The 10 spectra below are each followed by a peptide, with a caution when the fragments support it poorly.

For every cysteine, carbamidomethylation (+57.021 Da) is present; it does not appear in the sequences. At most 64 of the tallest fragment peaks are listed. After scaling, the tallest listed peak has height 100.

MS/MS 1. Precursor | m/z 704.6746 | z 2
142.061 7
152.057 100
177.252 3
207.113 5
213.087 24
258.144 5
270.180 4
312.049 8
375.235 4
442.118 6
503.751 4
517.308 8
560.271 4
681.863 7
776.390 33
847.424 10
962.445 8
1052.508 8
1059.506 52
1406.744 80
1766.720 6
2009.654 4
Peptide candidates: no peptide assigned

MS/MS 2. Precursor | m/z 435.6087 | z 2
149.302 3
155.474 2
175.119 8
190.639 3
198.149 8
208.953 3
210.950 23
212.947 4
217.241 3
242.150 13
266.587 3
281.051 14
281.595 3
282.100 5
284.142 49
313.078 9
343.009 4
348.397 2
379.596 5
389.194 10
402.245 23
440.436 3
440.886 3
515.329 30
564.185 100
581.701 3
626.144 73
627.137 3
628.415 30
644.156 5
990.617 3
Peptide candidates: unknown

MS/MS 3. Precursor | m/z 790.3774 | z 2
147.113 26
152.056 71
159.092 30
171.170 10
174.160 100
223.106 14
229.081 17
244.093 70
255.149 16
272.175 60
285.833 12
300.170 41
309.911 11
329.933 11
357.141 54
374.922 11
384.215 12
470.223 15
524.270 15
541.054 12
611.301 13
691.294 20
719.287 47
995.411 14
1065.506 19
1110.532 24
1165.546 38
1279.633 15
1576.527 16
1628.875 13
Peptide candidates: no reliable match

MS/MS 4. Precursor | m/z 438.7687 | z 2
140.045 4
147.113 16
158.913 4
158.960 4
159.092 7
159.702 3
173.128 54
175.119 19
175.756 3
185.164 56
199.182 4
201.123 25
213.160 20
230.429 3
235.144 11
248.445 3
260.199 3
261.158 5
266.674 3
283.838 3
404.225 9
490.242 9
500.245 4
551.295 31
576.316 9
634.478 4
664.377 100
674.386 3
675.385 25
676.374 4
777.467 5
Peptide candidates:
1. VILFTQR (0.85)
2. something else (0.15)
Assignments: 175.119 -> y1, 185.164 -> a2, 213.160 -> b2, 261.158 -> internal LF, 404.225 -> y3, 551.295 -> y4, 664.377 -> y5, 777.467 -> y6

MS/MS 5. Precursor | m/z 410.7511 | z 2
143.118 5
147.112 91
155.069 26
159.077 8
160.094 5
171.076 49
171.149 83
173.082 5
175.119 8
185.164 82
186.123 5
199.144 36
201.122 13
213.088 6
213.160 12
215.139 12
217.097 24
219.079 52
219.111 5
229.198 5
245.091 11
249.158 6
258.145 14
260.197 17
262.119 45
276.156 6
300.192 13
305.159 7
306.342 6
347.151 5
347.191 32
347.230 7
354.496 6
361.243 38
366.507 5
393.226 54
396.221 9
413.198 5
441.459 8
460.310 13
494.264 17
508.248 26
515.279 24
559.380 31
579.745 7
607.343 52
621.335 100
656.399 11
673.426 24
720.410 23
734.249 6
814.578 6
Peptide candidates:
1. FNVVTLK (0.98)
Assignments: 147.112 -> y1, 245.091 -> b2-NH3, 260.197 -> y2, 262.119 -> b2, 300.192 -> internal VVT, 361.243 -> y3, 460.310 -> y4, 559.380 -> y5, 656.399 -> y6-NH3, 673.426 -> y6

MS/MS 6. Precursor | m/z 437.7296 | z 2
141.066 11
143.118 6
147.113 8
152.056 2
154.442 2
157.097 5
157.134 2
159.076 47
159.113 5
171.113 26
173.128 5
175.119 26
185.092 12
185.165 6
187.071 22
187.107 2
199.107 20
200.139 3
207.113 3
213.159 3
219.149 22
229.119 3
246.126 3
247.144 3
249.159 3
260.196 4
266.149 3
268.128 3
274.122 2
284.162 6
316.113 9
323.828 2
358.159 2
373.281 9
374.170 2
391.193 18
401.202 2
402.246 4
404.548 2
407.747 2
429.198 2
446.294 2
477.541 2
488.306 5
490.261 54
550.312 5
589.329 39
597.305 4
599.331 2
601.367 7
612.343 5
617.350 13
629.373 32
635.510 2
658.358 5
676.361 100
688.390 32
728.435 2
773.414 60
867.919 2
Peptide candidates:
1. DAAEDLLK (0.95)
Assignments: 147.113 -> y1, 159.076 -> a2, 187.071 -> b2, 260.196 -> y2, 316.113 -> internal AED, 358.159 -> internal EDL, 373.281 -> y3, 429.198 -> internal AEDL, 488.306 -> y4, 599.331 -> y5-H2O, 617.350 -> y5, 688.390 -> y6

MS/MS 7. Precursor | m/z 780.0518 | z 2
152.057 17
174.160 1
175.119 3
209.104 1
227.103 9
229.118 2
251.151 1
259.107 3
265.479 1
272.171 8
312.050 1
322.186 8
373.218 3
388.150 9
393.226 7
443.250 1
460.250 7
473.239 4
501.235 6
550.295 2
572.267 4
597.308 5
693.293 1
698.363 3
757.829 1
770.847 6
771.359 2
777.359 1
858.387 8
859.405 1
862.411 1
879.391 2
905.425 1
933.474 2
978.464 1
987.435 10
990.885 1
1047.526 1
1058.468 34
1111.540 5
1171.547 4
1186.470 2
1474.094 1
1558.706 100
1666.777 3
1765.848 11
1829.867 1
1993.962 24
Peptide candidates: no confident match

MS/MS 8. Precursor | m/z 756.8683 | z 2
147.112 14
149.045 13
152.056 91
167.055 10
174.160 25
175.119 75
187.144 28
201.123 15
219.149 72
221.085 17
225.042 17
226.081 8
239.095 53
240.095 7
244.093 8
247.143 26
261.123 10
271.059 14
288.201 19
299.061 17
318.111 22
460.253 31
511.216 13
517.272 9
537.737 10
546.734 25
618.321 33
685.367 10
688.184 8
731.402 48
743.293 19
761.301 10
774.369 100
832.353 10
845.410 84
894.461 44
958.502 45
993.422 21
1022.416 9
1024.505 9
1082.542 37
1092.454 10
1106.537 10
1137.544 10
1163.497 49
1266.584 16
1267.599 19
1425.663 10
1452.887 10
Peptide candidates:
1. VFENEYITNIDR (0.95)
Assignments: 175.119 -> y1, 219.149 -> a2, 247.143 -> b2, 517.272 -> y4, 618.321 -> y5, 731.402 -> y6, 894.461 -> y7, 1137.544 -> y9, 1266.584 -> y10, 1267.599 -> y10 isotope

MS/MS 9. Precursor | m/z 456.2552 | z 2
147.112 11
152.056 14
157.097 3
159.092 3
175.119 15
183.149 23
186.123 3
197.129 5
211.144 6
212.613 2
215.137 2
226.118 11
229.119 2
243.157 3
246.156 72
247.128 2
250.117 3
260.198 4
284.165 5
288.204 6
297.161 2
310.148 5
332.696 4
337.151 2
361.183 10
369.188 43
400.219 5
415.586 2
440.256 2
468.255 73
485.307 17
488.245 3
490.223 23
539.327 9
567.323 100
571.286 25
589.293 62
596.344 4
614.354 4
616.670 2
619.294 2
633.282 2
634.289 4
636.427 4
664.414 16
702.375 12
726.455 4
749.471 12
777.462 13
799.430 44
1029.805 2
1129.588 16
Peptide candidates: none found

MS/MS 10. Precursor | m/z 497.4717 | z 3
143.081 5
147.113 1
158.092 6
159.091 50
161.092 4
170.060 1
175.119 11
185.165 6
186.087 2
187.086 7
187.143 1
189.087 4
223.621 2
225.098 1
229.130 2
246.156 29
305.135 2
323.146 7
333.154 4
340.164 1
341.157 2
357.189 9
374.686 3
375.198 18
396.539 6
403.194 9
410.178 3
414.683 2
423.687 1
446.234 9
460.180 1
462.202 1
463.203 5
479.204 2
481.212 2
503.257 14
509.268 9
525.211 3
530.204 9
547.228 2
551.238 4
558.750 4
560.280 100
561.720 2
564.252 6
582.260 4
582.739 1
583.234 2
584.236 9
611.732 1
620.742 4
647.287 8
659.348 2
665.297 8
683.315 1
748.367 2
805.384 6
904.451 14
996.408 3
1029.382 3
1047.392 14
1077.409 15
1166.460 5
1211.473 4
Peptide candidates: unassigned

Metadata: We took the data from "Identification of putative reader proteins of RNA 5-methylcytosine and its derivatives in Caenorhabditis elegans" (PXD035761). Source species: Caenorhabditis elegans. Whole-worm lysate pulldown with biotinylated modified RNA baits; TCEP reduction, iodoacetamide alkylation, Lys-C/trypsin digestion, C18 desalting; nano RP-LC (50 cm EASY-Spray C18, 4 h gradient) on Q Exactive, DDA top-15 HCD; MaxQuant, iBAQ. enzyme=trypsin. These spectra were measured on Q Exactive. Note that fragments of known charge are reported as if singly charged.